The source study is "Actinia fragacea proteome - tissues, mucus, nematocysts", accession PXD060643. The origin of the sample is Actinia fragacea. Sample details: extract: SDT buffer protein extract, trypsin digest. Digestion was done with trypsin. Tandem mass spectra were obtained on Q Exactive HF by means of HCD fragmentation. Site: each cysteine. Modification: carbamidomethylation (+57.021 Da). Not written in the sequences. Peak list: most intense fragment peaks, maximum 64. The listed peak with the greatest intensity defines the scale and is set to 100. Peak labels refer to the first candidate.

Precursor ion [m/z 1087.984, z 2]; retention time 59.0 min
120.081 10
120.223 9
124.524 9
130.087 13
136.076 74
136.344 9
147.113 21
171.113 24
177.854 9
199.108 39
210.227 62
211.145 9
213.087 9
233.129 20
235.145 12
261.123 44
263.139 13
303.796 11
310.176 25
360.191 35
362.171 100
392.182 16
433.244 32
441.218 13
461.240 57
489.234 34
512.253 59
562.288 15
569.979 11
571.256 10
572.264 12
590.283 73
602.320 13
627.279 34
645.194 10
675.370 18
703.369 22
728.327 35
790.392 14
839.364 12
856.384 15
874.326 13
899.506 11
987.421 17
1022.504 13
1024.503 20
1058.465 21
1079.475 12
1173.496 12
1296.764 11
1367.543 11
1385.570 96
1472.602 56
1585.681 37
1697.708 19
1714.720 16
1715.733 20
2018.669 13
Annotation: 147.113 is y1; 310.176 is y2; 441.218 is y3; 512.253 is y4; 627.279 is y5; 728.327 is y6; 856.384 is y7; 987.421 is y8; 1058.465 is y9; 1173.496 is y10; 1385.570 is y12; 1472.602 is y13; 1585.681 is y14; 1714.720 is y15; 199.108 is b2; 362.171 is b3; 461.240 is b4; 590.283 is b5; 703.369 is b6; 790.392 is b7; 130.087 is y1-NH3; 839.364 is y7-NH3; 1367.543 is y12-H2O; 1697.708 is y15-NH3; 572.264 is b5-H2O; 171.113 is a2; 433.244 is a4; 562.288 is a5; 675.370 is a6; 1079.475 is parent-NH3++; 213.087 is int(PD); 233.129 is int(PY-CO); 235.145 is int(YV-CO); 261.123 is int(PY); 263.139 is int(YV); 360.191 is int(PYV); 392.182 is int(YVE); 489.234 is int(PYVE); 602.320 is int(PYVEL); 136.076 is immonium Y; 1715.733 is y15 iso1
Top hit: TPYVELSPDDAMQTN[Deamidated]AMYK (prob. 99%)
PTMs: deamidation on N15
Calculated monoisotopic mass: 2173.9548 Da
Intensity explained: 84%
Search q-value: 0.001
Source protein: Metalloendopeptidase (LOC116301183, A0A6P8IH27)
Residues: 247-265
Precursor neutral mass: 2173.953 Da
Order not fixed by the main ion series: T1-P2, P8-D9